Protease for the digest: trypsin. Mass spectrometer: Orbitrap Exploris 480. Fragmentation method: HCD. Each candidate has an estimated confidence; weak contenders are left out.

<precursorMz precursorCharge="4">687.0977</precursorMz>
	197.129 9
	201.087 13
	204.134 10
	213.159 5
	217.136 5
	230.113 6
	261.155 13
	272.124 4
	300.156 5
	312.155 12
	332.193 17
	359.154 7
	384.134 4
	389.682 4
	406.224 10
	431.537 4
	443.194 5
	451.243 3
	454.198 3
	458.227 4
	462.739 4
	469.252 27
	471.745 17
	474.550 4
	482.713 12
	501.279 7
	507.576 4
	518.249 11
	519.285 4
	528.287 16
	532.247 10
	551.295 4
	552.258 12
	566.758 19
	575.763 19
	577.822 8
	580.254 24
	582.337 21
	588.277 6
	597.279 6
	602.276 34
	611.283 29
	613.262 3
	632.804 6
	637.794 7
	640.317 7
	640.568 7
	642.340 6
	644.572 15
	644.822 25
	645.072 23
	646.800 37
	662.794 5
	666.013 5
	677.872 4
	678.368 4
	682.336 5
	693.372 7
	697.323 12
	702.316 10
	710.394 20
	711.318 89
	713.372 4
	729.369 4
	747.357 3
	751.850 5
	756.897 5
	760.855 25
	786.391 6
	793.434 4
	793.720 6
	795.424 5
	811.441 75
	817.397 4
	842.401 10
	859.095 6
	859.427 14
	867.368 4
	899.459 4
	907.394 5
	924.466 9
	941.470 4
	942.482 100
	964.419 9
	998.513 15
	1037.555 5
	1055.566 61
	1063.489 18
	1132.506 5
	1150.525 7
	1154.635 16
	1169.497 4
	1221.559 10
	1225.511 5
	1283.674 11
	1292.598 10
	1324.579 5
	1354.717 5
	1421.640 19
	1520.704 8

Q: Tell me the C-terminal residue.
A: Lysine [K].

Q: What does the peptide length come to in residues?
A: 27 residues.

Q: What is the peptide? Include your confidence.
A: GIPVDMHPTEGVSAAEVIMTQLHAGGK
Match confidence: 99%
Other possibilities: nothing close

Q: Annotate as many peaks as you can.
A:
mz,ion
197.13,int(PV)
201.09,int(AE)
204.13,y2
213.16,int(VI)
230.11,int(TQ)
261.16,y3
272.12,int(AAE)
300.16,int(AEV)
312.16,int(PVD)
332.19,y4
359.15,int(SAAE)
384.13,int(DMH)
406.22,y8²⁺
443.19,int(PVDM)
462.74,y9-H2O²⁺
469.25,y5
471.75,y9²⁺
519.29,y10-H2O²⁺
528.29,y10²⁺
577.82,y11²⁺
580.25,int(PVDMH)
582.34,y6
642.34,y12²⁺
644.57,y25⁴⁺
644.82,y25⁴⁺+i
645.07,y25⁴⁺+2i
666.01,y20³⁺
693.37,y7-NH3
710.39,y7
756.90,y15²⁺
793.43,y8-H2O
793.72,y23³⁺
811.44,y8
859.10,y25³⁺
859.43,y25³⁺+i
899.46,y18²⁺
924.47,y9-H2O
941.47,y19-NH3²⁺
942.48,y9
998.51,y20²⁺
1037.56,y10-H2O
1055.57,y10
1154.64,y11
1283.67,y12
1354.72,y13